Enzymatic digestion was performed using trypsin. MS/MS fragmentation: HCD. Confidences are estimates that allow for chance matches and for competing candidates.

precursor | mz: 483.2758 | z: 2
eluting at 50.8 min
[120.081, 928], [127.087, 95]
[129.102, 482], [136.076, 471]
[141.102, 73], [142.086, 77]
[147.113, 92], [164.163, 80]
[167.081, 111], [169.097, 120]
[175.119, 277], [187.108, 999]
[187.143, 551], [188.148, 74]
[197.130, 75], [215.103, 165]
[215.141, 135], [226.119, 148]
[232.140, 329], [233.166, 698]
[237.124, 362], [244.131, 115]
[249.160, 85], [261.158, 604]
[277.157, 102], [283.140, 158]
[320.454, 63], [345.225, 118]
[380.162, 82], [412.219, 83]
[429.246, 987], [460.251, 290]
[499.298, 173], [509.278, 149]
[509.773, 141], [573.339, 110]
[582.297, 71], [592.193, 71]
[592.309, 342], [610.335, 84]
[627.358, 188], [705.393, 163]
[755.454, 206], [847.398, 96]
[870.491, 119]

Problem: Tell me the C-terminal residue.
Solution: Lysine, symbol K.

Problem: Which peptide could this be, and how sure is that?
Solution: IFLYPANK (99%)

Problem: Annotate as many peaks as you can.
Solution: 147.113 = y1; 429.246 = y4; 592.309 = y5; 261.158 = b2; 705.393 = b6; 129.102 = y1-H2O; 244.131 = y2-NH3; 412.219 = y4-NH3; 233.166 = a2; 141.102 = internal-PA-CO; 169.097 = internal-PA; 249.160 = internal-LY-CO; 277.157 = internal-LY; 283.140 = internal-PAN; 120.081 = immonium F; 136.076 = immonium Y

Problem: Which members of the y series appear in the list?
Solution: y1, y4 and y5.

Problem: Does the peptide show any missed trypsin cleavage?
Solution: There are none.

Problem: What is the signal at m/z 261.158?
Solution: It is b2 at m/z 261.158: the first 2 residues (IF), charge 1+.

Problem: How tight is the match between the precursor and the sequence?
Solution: Theoretical m/z = 483.2764, thus error = -1.2 ppm.